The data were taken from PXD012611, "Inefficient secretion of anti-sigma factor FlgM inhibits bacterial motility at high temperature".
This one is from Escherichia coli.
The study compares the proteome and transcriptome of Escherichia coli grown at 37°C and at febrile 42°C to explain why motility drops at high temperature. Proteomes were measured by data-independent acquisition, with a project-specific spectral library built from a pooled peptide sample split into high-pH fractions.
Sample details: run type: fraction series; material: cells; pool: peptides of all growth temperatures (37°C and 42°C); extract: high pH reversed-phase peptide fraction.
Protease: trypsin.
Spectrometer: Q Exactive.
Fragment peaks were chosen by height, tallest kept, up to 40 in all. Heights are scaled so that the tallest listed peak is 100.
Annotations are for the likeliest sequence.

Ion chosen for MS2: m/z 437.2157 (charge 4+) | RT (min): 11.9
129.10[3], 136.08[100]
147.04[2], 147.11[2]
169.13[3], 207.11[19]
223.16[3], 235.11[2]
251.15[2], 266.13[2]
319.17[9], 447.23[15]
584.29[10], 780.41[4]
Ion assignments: 319.17 y3 +SGR, 447.23 y4 +Q, 584.29 y5 +H, 780.41 y7 +PV, 235.11 b2 +YA, 207.11 a2, 223.16 internal HL-CO, 251.15 internal HL, 266.13 internal HQ, 136.08 immonium Y
Candidate: YAQEHHLSPVHQSGR
Probability correct: 90%
Modified residues: none | Elemental formula: C75H112N26O23 | Calculated monoisotopic mass: 1744.8394 Da | Share of listed intensity explained: 94% | Backbone bonds with an ion: 5 of 14 | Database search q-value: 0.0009 | Source protein: Xylose isomerase (xylA, P00944) | Order taken from the database: Y1-A2, Q3-S8, P9-V10, S13-R15